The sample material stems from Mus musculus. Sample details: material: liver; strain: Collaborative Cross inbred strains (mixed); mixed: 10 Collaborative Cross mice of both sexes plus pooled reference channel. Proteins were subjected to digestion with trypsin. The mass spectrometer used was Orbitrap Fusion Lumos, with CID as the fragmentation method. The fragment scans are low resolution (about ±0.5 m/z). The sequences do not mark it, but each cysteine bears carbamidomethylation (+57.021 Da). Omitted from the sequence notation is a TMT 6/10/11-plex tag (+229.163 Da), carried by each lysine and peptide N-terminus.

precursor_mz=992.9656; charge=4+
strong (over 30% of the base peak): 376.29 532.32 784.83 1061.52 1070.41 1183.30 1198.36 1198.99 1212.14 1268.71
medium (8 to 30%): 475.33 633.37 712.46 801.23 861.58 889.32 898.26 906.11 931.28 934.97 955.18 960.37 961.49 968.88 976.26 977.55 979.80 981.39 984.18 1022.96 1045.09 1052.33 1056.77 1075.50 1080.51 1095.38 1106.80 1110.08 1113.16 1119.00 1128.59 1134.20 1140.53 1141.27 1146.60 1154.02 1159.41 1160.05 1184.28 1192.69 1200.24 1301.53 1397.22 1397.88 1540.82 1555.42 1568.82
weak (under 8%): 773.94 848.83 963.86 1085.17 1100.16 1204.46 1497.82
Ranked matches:
- M[Oxidation]ATYGEGDPTDNAQDFYDWLQETDVDLTGVK	confident
Molecular formula: C168[13C]8H260N38[15N]2O62S
Precursor error: -0.5 ppm
Bonds covered: 17 of 30
Specificity: one end was not made by the enzyme
Ions assigned:
1070.41 b8
532.32 y3
376.29 y1
1061.52 b17^2
1268.71 b20^2
784.83 b13^2
1212.14 b19^2
861.58 y6
633.37 y4
979.80 b16^2
1119.00 b18^2
712.46 b4
475.33 y2
1075.50 y8
1397.22 b22^2
1110.08 b18-18^2
848.83 b14^2
1497.82 b12
773.94 y12^2